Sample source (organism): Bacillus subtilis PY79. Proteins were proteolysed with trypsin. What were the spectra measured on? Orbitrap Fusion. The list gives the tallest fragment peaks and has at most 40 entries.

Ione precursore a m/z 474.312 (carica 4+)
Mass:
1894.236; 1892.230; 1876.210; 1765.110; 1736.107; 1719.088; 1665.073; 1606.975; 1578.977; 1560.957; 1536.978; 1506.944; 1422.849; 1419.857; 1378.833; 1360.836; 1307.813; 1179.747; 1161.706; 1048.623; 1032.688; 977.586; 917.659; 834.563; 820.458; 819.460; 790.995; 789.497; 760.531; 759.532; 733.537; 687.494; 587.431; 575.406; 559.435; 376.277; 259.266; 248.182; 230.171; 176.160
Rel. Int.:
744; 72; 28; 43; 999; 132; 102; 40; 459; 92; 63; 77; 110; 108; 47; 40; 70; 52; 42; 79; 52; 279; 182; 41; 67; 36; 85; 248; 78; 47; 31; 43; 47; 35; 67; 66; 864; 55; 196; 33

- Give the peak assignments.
  376.277 y1; 733.537 y2; 917.659 y4; 1032.688 y5; 1179.747 y6; 1307.813 y7; 587.431 b1; 977.586 b4; 1048.623 b5; 1161.706 b6; 559.435 a1; 687.494 a2; 834.563 a3; 1894.236 parent; 230.171 whole tag

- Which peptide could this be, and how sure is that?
  [+229.1629]-K[+229.1629]QFDAIK[+229.1629]K[+229.1629] - 99%

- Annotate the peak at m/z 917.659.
  That peak, m/z 917.659, is y4: the last 4 residues (AIKK), charge 1+.